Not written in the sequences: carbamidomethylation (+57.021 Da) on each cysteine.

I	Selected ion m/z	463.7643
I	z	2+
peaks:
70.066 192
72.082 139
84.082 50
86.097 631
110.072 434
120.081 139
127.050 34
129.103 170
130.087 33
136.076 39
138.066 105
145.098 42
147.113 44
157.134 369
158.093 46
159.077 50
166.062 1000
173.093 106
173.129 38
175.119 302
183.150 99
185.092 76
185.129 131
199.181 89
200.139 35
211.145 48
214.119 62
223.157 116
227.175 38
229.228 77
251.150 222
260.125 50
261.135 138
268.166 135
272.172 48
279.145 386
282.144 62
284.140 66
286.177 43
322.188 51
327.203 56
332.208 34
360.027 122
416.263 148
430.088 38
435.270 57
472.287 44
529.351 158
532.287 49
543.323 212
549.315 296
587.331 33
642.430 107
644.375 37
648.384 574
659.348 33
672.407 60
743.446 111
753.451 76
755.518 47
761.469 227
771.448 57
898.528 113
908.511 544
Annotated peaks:
175.119,y1
322.188,y2
435.270,y3
549.315,y4
648.384,y5
761.469,y6
166.062,b1
279.145,b2
158.093,y1-NH3
532.287,y4-NH3
261.135,b2-H2O
587.331,b5-H2O
138.066,a1
251.150,a2
214.119,internal VN
327.203,internal LVN
72.082,Imm-V
86.097,Imm-L/I
110.072,Imm-H
120.081,Imm-F
Likeliest peptide: [Formyl]-HLVNIFR (90%)
Intensity explained: 54%
Precursor neutral mass: 925.514 Da
Residues whose order the peaks leave open: none

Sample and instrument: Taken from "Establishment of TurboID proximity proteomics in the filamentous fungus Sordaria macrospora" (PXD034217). This sample is of Sordaria macrospora origin. The sample: material: mycelium; medium: Sordaria Westergaard's medium with 50 nM biotin and 40 mg/L arginine; time: 4 days growth; treatment: biotin boost 10 µM, 30 min; extract: biotin affinity purification (Strep-Tactin). The sample was digested using trypsin. The experiment used Q Exactive HF as its mass spectrometer. Peaks come from MaxQuant's processed lists, in which most multiply charged fragments are given as 1+.